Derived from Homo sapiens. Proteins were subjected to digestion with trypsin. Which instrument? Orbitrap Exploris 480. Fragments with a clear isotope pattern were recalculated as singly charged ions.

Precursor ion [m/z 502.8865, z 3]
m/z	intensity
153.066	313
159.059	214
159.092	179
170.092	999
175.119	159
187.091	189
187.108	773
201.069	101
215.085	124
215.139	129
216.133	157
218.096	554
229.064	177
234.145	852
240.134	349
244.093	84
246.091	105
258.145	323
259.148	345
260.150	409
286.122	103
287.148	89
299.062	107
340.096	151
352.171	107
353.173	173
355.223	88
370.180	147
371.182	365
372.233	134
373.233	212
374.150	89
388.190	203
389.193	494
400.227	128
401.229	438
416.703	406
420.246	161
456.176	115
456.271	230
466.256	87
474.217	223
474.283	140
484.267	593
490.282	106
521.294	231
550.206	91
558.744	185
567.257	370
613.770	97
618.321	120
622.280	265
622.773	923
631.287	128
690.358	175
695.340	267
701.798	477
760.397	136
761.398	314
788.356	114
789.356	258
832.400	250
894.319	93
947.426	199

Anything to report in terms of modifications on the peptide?
Yes, modified as follows: propionamide on C7.

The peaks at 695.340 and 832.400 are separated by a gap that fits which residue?
The match is histidine (H): gap 137.060, residue mass 137.059.

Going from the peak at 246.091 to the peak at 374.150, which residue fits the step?
The peaks are 128.059 apart, matching glutamine (Q) with residue mass 128.059.

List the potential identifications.
NMQWDHC(pam)TSVSK
Confidence: 90%

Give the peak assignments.
234.145	y2 +SK
420.246	y4 +SV
521.294	y5 +T
695.340	y6 +C(pam)
832.400	y7 +H
416.703	y7^2
947.426	y8 +D
474.217	y8^2
567.257	y9^2 +W
631.287	y10^2 +Q
246.091	b2 +NM
374.150	b3 +Q
216.133	y2-18
558.744	y9-17^2
622.280	y10-18^2
622.773	y10-17^2
229.064	b2-17
218.096	a2
159.092	imm(W)

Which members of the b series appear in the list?
b2 and b3.

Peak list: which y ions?
y2, y4, y5, y6, y7, y8, y9 and y10.

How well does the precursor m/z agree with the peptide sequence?
By calculation the m/z is 502.8870, which means an error of -1.0 ppm.